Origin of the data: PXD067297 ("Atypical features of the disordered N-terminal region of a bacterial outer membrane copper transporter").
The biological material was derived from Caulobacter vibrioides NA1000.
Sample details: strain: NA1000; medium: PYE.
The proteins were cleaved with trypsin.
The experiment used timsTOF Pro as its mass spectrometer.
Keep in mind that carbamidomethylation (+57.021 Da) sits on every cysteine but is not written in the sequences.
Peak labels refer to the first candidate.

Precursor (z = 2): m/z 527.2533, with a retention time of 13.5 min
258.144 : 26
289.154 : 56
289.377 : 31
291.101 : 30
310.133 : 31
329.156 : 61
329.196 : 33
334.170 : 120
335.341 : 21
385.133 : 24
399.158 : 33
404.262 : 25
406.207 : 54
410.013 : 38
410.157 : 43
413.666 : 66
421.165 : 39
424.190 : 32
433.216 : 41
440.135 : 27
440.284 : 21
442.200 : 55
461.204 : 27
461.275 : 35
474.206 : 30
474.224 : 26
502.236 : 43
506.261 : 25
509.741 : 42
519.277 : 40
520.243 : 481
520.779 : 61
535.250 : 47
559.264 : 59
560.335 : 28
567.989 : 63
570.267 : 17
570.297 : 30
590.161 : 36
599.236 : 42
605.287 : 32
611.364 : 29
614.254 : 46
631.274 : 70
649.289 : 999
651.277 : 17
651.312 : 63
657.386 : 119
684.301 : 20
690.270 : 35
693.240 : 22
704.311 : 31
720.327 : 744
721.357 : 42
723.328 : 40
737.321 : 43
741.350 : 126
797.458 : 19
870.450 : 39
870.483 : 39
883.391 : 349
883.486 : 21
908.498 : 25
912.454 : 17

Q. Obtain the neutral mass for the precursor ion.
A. By the relation M = (m/z − 1.00728) × 2, M is 1052.492 Da.

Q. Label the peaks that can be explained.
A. 329.156 is y3-17; 433.216 is y4; 442.200 is y8^2; 502.236 is y5-18; 520.243 is y5; 631.274 is y6-18; 649.289 is y6; 720.327 is y7; 883.391 is y8

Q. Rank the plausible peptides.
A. GLYAESSNGR (near certain)

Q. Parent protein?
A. TonB-dependent receptor (CCNA_02048, A0A0H3C9P0), residues 86 to 95.

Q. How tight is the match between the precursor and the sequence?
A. Taking 527.2516 as the calculated m/z, the error equals +3.2 ppm.

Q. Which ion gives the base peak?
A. That's y6 at m/z 649.289, in other words the last 6 residues (ESSNGR), charge 1+.